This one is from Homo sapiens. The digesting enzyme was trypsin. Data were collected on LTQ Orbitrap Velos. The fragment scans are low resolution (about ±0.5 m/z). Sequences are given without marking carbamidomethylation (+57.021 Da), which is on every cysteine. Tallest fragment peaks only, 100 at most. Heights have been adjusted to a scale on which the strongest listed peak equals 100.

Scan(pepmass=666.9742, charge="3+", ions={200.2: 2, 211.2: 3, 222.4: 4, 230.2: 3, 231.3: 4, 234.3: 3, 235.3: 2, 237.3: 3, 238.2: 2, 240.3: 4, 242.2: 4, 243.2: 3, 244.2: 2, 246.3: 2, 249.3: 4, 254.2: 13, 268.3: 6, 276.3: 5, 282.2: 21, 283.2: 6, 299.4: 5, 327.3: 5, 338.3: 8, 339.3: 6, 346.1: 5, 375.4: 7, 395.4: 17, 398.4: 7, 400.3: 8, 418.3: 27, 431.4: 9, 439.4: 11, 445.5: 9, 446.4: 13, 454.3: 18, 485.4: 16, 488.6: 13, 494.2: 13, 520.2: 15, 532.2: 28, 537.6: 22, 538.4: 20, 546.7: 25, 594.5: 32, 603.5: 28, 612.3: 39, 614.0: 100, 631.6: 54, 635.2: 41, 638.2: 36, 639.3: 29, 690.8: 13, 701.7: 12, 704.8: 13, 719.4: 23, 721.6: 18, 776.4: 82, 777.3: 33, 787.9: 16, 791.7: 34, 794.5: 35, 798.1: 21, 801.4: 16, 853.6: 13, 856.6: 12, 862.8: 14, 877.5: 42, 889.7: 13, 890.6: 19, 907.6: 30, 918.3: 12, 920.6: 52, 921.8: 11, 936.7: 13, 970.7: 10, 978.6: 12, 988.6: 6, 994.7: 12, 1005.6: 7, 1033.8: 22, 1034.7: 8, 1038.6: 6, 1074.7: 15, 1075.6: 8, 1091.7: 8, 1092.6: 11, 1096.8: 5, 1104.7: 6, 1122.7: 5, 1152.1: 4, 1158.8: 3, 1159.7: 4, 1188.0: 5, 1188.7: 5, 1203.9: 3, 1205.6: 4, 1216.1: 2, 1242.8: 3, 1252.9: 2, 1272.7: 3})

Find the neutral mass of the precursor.
The neutral mass is 1997.901 Da, from (m/z − 1.00728) × 3.

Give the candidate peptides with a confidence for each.
QFSNM(ox)GLLSQTEDNPSSK (99%)

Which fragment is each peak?
234.3,y2
418.3,y4
532.2,y5
776.4,y7
877.5,y8
439.4,y8(2+)
1005.6,y9
1092.6,y10
546.7,y10(2+)
862.8,y16(2+)
276.3,b2
794.5,b7
907.6,b8
994.7,b9
1122.7,b10
612.3,b11(2+)
791.7,b14(2+)
400.3,y4-H2O
594.5,y11-H2O(2+)
346.1,b3-NH3
890.6,b8-NH3
918.3,b17-H2O(2+)
603.5,y11(2+) or b11-H2O(2+)
777.3,y7+i

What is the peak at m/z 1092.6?
Peak m/z 1092.6 -> y10: the last 10 residues (SQTEDNPSSK), charge 1+.

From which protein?
Trinucleotide repeat-containing gene 6B protein (TNRC6B, Q9UPQ9), residues 1065 to 1082.

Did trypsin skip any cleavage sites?
It has none.

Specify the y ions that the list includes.
y2, y4, y5, y7, y8, y9, y10 and y16.